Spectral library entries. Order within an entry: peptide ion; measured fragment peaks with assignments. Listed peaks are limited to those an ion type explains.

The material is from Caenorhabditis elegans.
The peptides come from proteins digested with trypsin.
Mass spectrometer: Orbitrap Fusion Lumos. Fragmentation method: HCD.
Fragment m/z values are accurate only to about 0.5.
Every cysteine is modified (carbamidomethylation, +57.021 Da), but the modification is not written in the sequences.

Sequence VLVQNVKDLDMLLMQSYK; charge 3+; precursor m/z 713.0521
213.3	52	b2
310.2	11	y2
312.4	7	b3
397.3	14	y3
507.2	9	y4-H2O or y8^2+
525.3	14	y4
537.3	7	b5-NH3
554.4	9	b5
563.1	31	b10^2+
653.4	12	b6
656.4	56	y5
657.4	16	y5 isotope
769.4	58	y6
770.4	31	y6 isotope
792.8	10	y13^2+
849.5	7	y14^2+
882.5	30	y7
883.7	16	y7 isotope
896.6	21	b8
913.6	21	y15^2+
963.5	100	y16^2+
1010.6	10	y17-H2O^2+
1013.6	16	y8
1014.5	6	y8 isotope
1020.0	29	y17^2+
1124.6	17	b10
1125.6	12	b10 isotope
1128.7	15	y9
1255.8	10	b11
1356.6	9	y11
1357.8	8	y11 isotope
Probability: 99%